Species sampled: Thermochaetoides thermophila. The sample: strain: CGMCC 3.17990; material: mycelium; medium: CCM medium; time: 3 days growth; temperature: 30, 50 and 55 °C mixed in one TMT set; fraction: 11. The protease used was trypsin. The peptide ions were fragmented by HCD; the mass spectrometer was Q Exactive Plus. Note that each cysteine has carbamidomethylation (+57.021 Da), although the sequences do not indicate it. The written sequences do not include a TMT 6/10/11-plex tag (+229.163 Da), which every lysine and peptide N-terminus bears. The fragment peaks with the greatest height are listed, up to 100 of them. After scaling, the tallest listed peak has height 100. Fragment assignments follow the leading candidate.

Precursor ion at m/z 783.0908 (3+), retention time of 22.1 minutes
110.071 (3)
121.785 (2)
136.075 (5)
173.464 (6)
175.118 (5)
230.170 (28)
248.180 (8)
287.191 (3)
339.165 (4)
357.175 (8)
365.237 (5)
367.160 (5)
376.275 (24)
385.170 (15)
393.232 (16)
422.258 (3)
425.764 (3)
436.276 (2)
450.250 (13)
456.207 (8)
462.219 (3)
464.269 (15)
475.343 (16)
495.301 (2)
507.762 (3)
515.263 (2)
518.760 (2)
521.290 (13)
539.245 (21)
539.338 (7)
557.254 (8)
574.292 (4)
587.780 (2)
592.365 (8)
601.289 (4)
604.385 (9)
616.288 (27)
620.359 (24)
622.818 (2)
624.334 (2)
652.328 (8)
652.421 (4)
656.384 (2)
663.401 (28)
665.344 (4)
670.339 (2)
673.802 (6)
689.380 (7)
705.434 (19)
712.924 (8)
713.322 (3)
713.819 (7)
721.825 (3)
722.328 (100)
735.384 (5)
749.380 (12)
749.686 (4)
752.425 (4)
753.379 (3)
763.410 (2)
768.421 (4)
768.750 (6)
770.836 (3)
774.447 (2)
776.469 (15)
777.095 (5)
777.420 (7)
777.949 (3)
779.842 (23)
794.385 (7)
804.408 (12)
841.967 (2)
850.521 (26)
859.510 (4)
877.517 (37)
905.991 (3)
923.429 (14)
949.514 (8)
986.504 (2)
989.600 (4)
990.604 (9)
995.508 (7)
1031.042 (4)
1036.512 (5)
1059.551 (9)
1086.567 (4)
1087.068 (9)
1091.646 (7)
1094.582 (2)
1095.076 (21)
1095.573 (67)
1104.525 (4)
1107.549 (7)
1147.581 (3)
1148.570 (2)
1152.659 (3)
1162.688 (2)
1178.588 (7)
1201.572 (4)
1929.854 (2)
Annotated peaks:
y1 +K: 376.275
y2 +Y: 539.338
y3 +I: 652.421
y5 +PT: 850.521
y5²⁺: 425.764
y9²⁺: 656.384
y10²⁺ +L: 712.924
y12²⁺ +EE: 841.967
y13²⁺ +Q: 905.991
y14²⁺ +S: 949.514
y15²⁺ +Y: 1031.042
b1 +G: 287.191
b2 +Y: 450.250
b4 +SQ: 665.344
b5 +E: 794.385
b6 +E: 923.429
b7 +L: 1036.512
b8 +A: 1107.549
b9 +A: 1178.588
b11²⁺ +YR: 749.380
b15²⁺: 986.504
y6-NH3: 989.600
y6-NH3²⁺: 495.301
y7-NH3: 1152.659
a2: 422.258
prec-H2O³⁺: 777.095
prec-NH3³⁺: 777.420
immonium Y: 136.075
tag ion: 230.170
Putative IDs:
#1 GYSQEELAAYRPTIYK [99%]
PTMs: only the fixed ones
Precursor mass error: -5.1 ppm
Intensity explained: 24%
Backbone bonds with an ion: 13 of 15
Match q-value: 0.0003
Source protein: Guanine nucleotide-binding protein alpha-3 subunit (CTHT_0039140, G0S3W7)
Location: 62-77
Observed mass: 2346.251 Da
Residues whose order the peaks leave open: Y10-R11, P12-T13